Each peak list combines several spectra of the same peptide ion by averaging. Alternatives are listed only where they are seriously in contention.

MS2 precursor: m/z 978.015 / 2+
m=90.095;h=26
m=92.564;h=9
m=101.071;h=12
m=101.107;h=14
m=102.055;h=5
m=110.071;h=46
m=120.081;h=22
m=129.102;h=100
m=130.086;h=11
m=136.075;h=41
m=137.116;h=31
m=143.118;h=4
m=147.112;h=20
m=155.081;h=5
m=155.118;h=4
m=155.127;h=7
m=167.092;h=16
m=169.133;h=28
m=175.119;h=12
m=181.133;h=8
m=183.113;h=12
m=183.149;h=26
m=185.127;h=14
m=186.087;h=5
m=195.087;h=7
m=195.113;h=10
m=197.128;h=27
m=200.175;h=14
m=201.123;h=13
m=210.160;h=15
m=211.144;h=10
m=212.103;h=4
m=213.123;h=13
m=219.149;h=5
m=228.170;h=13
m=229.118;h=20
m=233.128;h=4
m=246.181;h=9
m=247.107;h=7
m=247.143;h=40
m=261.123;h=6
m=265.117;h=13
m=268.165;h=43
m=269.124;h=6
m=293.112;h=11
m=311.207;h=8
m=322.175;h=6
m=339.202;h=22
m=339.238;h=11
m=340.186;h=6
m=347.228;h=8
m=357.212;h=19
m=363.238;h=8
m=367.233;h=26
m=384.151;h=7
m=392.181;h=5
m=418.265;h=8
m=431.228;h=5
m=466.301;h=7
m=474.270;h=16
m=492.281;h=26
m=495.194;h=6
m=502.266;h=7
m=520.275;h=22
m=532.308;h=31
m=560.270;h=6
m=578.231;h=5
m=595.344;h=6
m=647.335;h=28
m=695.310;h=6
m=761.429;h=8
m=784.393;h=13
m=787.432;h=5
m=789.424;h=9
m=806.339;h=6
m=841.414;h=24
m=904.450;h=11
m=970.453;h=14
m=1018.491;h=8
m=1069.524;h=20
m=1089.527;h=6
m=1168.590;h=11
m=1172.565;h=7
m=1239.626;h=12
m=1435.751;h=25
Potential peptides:
1) KVEYPVAVVEGHN[Deamidated]NATVK (probable, 95%)
Chemical formula: C87H139N23O28; Theoretical neutral mass: 1954.0160 Da; Share of listed intensity explained: 55%; Protein's organism: Escherichia coli
Marked peaks: a1 101.107; immonium E 102.055; immonium H 110.071; y1-H2O 129.102; y1-NH3 130.086; immonium Y 136.075; y1 147.112; a2 200.175; b2-H2O 210.160; b2-NH3 211.144; b2 228.170; y2 246.181; int PVA 268.165; b3-H2O 339.202; b3-NH3 340.186; y3 347.228; b3 357.212; int PVAV 367.233; int VEY 392.181; y4 418.265; int YPVA 431.228; int PVAVV 466.301; a4 492.281; b4-H2O 502.266; b4 520.275; y5 532.308; int PVAVVE 595.344; y6 647.335; y7 784.393; b7 787.432; y8 841.414; y9 970.453; y10 1069.524; y11 1168.590; y12 1239.626; y14 1435.751

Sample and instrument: This one is from Escherichia coli. Fragmentation | HCD.